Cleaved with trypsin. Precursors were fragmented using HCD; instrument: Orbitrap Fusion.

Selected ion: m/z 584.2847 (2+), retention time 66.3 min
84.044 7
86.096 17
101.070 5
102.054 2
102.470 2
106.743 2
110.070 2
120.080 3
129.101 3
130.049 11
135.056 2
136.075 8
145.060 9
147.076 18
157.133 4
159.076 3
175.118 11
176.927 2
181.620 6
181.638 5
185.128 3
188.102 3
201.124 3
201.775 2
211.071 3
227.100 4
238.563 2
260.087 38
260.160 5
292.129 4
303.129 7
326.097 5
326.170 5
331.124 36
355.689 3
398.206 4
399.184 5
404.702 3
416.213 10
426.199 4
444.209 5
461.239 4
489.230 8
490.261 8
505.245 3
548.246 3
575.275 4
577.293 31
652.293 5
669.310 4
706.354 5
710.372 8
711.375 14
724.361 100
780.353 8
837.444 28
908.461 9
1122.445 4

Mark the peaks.
86.096 → L/I immonium
120.080 → F immonium
145.060 → b2
157.133 → AI-CO internal
175.118 → y1
185.128 → AI internal
201.124 → SI internal
260.087 → b3
303.129 → a4
331.124 → b4
416.213 → a5
426.199 → b5-H2O
444.209 → b5
490.261 → y4
575.275 → precursor-H2O^2+
577.293 → y5
706.354 → y6-H2O
724.361 → y6
837.444 → y7

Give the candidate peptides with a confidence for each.
SGDAIFSSIDR - 0.99

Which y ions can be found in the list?
y1, y4, y5, y6 and y7.

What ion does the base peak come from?
The peak at m/z 724.361 comes from y6, that is, the last 6 residues (FSSIDR), charge 1+.

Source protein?
Trafficking protein particle complex subunit (TRAPPC3, F4K1U5), residues 8 to 18; number of other genes with the same peptide: 1.

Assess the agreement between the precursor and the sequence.
Theoretical m/z = 584.2857, thus error = -1.6 ppm.